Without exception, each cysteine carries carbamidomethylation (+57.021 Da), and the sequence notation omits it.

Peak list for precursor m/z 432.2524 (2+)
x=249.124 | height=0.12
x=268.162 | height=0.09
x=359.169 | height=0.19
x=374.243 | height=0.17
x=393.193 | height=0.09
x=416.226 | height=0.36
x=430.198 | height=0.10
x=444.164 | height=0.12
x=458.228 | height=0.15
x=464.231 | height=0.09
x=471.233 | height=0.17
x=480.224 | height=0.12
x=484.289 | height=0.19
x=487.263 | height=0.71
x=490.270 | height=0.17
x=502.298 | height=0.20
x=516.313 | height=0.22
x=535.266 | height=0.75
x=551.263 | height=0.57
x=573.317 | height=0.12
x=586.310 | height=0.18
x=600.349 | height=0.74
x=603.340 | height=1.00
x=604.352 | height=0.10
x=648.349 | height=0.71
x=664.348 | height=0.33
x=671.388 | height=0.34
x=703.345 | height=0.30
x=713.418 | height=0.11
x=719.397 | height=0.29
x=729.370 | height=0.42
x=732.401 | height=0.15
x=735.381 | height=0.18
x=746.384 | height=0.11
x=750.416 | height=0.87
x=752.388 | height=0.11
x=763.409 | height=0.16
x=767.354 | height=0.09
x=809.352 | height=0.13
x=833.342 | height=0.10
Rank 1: IFTQINK (95%)
Modifications: none | Molecular formula: C40H66N10O11 | Intensity explained: 26% | Bonds covered: 4 of 6 | Protein match: MutS domain V (SAMN05444388_12131, A0A1M5VZC1) | Measured neutral mass: 862.490 Da | Order taken from the database: F2-T3, N6-K7
Marked peaks:
y3 374.243
y4 502.298
y6 750.416
b4 490.270
b5 603.340
y4-H2O 484.289
y5-NH3 586.310
y6-H2O 732.401

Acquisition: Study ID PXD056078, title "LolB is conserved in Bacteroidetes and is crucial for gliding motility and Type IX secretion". Organism(s): Flavobacterium johnsoniae. The enzyme used for digestion was trypsin. Run on timsTOF Pro.